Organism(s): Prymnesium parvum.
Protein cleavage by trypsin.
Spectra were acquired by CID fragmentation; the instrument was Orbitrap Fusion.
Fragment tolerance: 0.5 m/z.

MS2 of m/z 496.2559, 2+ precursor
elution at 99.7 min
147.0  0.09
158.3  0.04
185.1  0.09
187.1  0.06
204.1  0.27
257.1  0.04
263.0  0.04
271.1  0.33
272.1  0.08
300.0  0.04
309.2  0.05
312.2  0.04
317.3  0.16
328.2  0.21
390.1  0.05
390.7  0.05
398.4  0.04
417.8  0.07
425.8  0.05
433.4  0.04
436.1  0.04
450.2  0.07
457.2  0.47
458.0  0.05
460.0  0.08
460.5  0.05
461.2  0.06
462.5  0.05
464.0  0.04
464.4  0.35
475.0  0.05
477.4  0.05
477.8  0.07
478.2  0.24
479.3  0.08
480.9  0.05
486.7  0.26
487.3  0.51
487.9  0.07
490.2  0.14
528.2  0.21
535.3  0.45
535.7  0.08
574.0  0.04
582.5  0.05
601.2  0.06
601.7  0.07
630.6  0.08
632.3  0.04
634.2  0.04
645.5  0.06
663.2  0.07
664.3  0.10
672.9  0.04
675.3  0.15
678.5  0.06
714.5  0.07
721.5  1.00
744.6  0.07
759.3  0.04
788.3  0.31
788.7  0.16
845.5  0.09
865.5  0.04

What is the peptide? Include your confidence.
[+27.9949]-EIGEAFLGK
Conf.: 90%
Lower-ranked matches: n/a

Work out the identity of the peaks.
147.0  y1
204.1  y2
317.3  y3
464.4  y4
535.3  y5
664.3  y6
721.5  y7
271.1  b2
328.2  b3
457.2  b4
528.2  b5
675.3  b6
788.3  b7
845.5  b8
187.1  y2-NH3
487.3  prec-H2O²⁺
458.0  b4+i

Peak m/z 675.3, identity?
The annotation at m/z 675.3 is b6, which stands for the first 6 residues (EIGEAF), charge 1+.